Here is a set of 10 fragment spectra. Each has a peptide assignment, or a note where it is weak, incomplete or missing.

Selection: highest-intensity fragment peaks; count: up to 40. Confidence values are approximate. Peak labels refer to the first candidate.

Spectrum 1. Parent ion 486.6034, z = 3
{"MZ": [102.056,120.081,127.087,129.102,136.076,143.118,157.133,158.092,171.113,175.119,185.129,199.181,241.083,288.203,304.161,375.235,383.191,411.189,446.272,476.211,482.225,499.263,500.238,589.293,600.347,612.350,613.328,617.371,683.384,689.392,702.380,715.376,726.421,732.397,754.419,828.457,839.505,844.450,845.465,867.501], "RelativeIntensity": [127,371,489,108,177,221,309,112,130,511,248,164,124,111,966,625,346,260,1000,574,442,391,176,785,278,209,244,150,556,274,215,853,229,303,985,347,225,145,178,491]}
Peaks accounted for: 754.419 is b7+, 304.161 is y2+, 589.293 is y5+, 476.211 is y4+, 683.384 is b6+, 175.119 is y1+, 867.501 is b8+, 499.263 is b4+, 157.133 is int. LA-CO, 185.129 is int. LA, 726.421 is a7+, 839.505 is a8+, 143.118 is int. LG-CO, 702.380 is y6+, 612.350 is b5+, 844.450 is y8+, 171.113 is int. LG, 102.056 is imm. E, 158.092 is y1-NH3+
Best match: RDNLLAAILGDER at M+2
Assignment confidence: very strong
Elemental formula: C61H106N20O21; Protein: DNA mismatch repair protein MutS (mutS, Q9HY08); Organism: Pseudomonas aeruginosa; Neutral mass: 1456.788 Da (M+2 peak)

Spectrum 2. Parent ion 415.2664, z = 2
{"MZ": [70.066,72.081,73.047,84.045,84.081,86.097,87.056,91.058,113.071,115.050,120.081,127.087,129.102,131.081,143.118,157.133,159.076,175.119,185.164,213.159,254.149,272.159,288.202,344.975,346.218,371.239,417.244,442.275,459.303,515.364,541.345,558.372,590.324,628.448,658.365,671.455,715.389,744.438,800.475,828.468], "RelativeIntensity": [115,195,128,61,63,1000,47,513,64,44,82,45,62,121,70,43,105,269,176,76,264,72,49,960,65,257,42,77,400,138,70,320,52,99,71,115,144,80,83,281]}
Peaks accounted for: 86.097 is imm. L/I, 459.303 is y3+, 558.372 is y4+, 175.119 is y1+, 254.149 is b3-H2O+, 72.081 is imm. V, 185.164 is int. LV-CO, 131.081 is a2+, 671.455 is y5+, 159.076 is b2+, 442.275 is y3-NH3+, 213.159 is int. LV, 272.159 is b3+, 541.345 is y4-NH3+, 346.218 is y2+
Best match: GTLVIK[Carbamyl]R
Assignment confidence: strong
Elemental formula: C36H68N12O10; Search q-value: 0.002; Protein: Proline--tRNA ligase (proS, Q9I502); Organism: Pseudomonas aeruginosa; Neutral mass: 828.518 Da

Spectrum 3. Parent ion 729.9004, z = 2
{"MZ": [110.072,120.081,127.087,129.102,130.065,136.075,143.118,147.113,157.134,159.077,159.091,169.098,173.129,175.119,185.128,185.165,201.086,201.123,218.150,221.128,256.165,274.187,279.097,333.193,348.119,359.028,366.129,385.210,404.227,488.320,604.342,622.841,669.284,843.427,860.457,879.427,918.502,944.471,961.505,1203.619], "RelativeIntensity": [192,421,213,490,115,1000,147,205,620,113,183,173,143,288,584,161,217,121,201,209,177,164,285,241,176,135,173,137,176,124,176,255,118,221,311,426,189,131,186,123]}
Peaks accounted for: 157.134 is a2+, 185.128 is b2+, 860.457 is y7+, 843.427 is y7-NH3+, 218.150 is y2+, 961.505 is y8+, 159.091 is imm. W, 256.165 is b3+, 385.210 is b4+, 944.471 is y8-NH3+, 488.320 is y4+, 1203.619 is y10+, 201.123 is y2-NH3+
Best match: ALAELTGWEVK[Carbamyl]KA
Assignment confidence: strong
Elemental formula: C66H107N17O20; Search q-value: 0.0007; Protein: Succinate--CoA ligase [ADP-forming] subunit alpha (sucD, Q51567); Organism: Pseudomonas aeruginosa; Neutral mass: 1457.786 Da

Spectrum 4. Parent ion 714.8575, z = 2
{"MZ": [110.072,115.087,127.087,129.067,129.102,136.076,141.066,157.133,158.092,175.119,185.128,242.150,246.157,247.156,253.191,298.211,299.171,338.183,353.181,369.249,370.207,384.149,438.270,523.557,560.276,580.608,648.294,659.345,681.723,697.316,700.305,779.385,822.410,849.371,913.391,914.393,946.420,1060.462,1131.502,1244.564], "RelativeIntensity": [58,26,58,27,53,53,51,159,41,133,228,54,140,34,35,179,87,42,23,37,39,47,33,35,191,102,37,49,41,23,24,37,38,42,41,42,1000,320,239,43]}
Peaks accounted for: 946.420 is y8+, 1060.462 is y9+, 1131.502 is y10+, 185.128 is b2+, 298.211 is b3+, 157.133 is a2+, 175.119 is y1+, 299.171 is int. IAN, 849.371 is y7+, 158.092 is y1-NH3+, 369.249 is b4+, 648.294 is y5+
Best match: AIIANPNSSAE[Carbamidomethyl]ER
Assignment confidence: very weak
Competing matches: AIIANPNSSAEE[Carbamidomethyl]R (very weak)
Neutral mass: 1427.700 Da

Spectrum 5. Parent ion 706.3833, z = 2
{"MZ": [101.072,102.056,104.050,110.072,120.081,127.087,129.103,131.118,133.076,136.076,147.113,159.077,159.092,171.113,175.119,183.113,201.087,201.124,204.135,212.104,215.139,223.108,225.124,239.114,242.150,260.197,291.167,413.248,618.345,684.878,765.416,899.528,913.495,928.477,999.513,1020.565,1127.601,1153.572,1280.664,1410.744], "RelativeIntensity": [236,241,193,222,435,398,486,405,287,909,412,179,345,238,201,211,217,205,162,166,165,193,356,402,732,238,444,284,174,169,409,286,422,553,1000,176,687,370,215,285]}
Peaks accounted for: 999.513 is y9+, 136.076 is imm. Y, 242.150 is b2+, 928.477 is y8+, 129.103 is y1-H2O+, 291.167 is y3+, 120.081 is imm. F, 147.113 is y1+, 765.416 is y7+, 225.124 is b2-NH3+, 413.248 is b3+, 101.072 is imm. Q, 1280.664 is y11-H2O+, 618.345 is y6+, 204.135 is y2+
Best match: LQK[Carbamyl]AYFDLVSGK
Assignment confidence: strong
Elemental formula: C65H102N16O19; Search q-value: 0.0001; Protein: Branched-chain-amino-acid aminotransferase (ilvE, O86428); Organism: Pseudomonas aeruginosa; Neutral mass: 1410.752 Da

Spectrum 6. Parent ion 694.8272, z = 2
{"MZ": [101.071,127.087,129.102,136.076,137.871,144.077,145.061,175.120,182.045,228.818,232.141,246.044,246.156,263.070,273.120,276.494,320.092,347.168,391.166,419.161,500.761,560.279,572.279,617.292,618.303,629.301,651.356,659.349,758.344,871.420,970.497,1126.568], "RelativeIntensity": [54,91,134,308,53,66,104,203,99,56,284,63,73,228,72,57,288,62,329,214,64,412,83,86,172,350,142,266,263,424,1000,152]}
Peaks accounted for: 970.497 is y9+, 871.420 is y8+, 629.301 is y6+, 391.166 is a4+, 320.092 is b3+, 232.141 is y2+, 758.344 is y7+, 263.070 is b2+, 419.161 is b4+, 175.120 is y1+, 572.279 is y5+, 347.168 is y3+, 101.071 is imm. Q
Best match: DM[Oxidation]GVVIEGPQN[Deamidated]GR
Assignment confidence: very strong
Elemental formula: C56H93N17O22S; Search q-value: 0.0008; Neutral mass: 1387.640 Da

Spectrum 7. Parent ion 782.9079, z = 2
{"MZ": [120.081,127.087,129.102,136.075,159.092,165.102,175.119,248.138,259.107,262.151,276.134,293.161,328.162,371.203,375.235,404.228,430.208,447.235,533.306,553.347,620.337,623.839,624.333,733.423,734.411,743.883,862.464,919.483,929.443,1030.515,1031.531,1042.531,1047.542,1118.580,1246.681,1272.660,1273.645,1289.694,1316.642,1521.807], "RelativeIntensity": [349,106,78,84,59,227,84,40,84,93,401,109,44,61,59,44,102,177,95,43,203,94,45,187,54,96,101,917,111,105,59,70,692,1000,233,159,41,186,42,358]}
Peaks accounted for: 1118.580 is y11+, 919.483 is y9+, 1047.542 is y10+, 276.134 is b2+, 120.081 is imm. F, 620.337 is y6+, 733.423 is y7+, 447.235 is b3+, 1272.660 is y12-NH3+, 1030.515 is y10-NH3+, 430.208 is b3-NH3+, 862.464 is y8+, 533.306 is y5+, 262.151 is y2+, 259.107 is b2-NH3+, 175.119 is y1+, 371.203 is int. QK[Carbamyl]A, 375.235 is y3+, 248.138 is a2+
Best match: FQK[Carbamyl]AQGELSSALSR
Assignment confidence: strong
Elemental formula: C66H109N21O23; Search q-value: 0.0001; Neutral mass: 1563.801 Da

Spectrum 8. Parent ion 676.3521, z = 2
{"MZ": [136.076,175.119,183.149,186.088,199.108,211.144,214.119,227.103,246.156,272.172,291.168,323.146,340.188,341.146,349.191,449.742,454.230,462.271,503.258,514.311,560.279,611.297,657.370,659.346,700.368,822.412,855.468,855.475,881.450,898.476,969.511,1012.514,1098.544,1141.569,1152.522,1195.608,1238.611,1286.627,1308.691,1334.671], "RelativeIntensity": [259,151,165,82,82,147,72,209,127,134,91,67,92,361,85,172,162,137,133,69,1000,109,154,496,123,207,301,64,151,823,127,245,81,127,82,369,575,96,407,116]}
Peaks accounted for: 898.476 is y8+, 1238.611 is y11+, 341.146 is int. PEN, 1012.514 is y9+, 449.742 is y8++, 183.149 is a2+, 454.230 is b4+, 175.119 is y1+, 881.450 is y8-NH3+, 211.144 is b2+, 272.172 is y2+, 1141.569 is y10+, 700.368 is y6+, 611.297 is y11-NH3++, 340.188 is b3+, 514.311 is y4+
Best match: LPENPTGEAK[Carbamyl]PR
Assignment confidence: strong
Elemental formula: C57H94N18O20; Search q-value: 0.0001; Protein: 2-heptyl-4(1H)-quinolone synthase subunit PqsC (pqsC, Q9I4X1); Organism: Pseudomonas aeruginosa; Neutral mass: 1350.690 Da

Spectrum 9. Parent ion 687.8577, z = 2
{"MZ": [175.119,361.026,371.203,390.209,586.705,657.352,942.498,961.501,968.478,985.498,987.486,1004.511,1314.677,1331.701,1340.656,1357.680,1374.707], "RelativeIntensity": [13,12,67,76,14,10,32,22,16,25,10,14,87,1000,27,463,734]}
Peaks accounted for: 1374.707 is parent+, 390.209 is y3+, 371.203 is b3+, 985.498 is b8+, 968.478 is b8-NH3+, 1004.511 is y8+, 175.119 is y1+, 987.486 is y8-NH3+
Best match: RVDQLK[Carbamyl]SDQSR
Assignment confidence: very weak
Neutral mass: 1373.701 Da

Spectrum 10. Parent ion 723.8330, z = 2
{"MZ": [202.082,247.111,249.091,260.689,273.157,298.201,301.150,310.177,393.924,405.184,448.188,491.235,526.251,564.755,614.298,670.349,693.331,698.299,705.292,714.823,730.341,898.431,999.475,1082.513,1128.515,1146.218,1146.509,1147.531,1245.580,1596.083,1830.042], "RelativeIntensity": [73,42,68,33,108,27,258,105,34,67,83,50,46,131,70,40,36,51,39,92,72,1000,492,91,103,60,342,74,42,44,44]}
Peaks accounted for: 898.431 is y8+, 999.475 is y9+, 1146.509 is y10+, 301.150 is b3+, 564.755 is y10-H2O++, 273.157 is a3+, 310.177 is y2+, 1128.515 is y10-H2O+, 714.823 is parent-H2O++, 1082.513 is y10-CH4SO+, 448.188 is b4+, 202.082 is b2+, 730.341 is y6+, 249.091 is int. M[Oxidation]T, 491.235 is y9-H2O++, 526.251 is y4+, 1245.580 is y11+, 247.111 is int. VM[Oxidation]
Best match: [Carbamyl]-SAVM[Oxidation]TPAGFTDYK
Assignment confidence: strong
Elemental formula: C63H95N15O22S; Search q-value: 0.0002; Protein: Adenosylhomocysteinase (ahcY, Q9I685); Organism: Pseudomonas aeruginosa; Neutral mass: 1445.651 Da

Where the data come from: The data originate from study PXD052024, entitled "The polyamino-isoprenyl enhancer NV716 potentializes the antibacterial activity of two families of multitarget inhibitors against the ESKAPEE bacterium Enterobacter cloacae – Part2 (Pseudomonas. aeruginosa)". Material from Pseudomonas aeruginosa BWHPSA046 was analysed. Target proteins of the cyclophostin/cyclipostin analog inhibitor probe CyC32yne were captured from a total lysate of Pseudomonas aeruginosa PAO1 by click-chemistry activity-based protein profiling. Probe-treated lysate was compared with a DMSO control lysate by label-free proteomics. Digestion of the proteins employed trypsin. The mass spectrometer used for acquisition was Q Exactive Plus. Processing: isotope clusters collapsed and converted to charge 1; other peaks left as measured.